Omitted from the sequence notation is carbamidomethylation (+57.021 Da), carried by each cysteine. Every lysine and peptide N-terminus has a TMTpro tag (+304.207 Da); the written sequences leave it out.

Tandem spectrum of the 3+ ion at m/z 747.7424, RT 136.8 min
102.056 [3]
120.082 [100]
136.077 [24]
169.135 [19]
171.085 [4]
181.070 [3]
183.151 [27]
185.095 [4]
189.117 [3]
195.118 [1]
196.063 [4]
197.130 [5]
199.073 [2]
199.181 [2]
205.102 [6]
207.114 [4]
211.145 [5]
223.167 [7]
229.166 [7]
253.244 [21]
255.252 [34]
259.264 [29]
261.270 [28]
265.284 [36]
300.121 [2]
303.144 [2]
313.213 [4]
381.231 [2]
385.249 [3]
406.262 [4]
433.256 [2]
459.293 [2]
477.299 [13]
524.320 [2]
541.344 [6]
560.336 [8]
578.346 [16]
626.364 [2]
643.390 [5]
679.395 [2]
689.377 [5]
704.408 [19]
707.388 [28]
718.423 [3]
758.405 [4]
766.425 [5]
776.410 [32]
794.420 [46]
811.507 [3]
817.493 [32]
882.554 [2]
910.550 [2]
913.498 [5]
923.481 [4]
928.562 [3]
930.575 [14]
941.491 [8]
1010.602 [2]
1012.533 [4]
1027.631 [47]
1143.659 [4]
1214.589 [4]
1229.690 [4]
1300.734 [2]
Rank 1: TATESFASDPILYRPVAV
ID confidence: very strong
Also possible: none found
Modified residues: only the fixed ones | Precursor mass error: +1.8 ppm | Explained intensity: 69% | Measured neutral mass: 2240.205 Da | Termini: one end was not made by the enzyme
Peaks accounted for:
m/z 102.056: immonium E
m/z 120.082: immonium F
m/z 136.077: immonium Y
m/z 169.135: internal PV-CO
m/z 183.151: internal PI-CO
m/z 197.130: internal PV
m/z 211.145: internal PI
m/z 300.121: internal SDP
m/z 385.249: y_4
m/z 406.262: b_1
m/z 433.256: internal LYR
m/z 459.293: b_2-H2O
m/z 477.299: b_2
m/z 524.320: y_5-NH3
m/z 541.344: y_5
m/z 560.336: b_3-H2O
m/z 578.346: b_3
m/z 643.390: internal PILYR
m/z 679.395: a_4
m/z 689.377: b_4-H2O
m/z 704.408: y_6
m/z 707.388: b_4
m/z 766.425: a_5
m/z 776.410: b_5-H2O
m/z 794.420: b_5
m/z 817.493: y_7
m/z 913.498: a_6
m/z 923.481: b_6-H2O
m/z 930.575: y_8
m/z 941.491: b_6
m/z 1010.602: y_9-NH3
m/z 1012.533: b_7
m/z 1027.631: y_9
m/z 1214.589: b_9
m/z 1229.690: y_11
m/z 1300.734: y_12

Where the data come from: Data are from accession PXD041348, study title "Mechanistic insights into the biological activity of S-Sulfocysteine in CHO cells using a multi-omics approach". The sample under study is from Cricetulus griseus. Recorded for this sample: run type: fraction series; strain: CHO-K1 GS; material: cells; extract: tryptic peptides, high pH reversed-phase fraction; fraction: fraction 2. The protease here was trypsin. MS used: timsTOF Pro.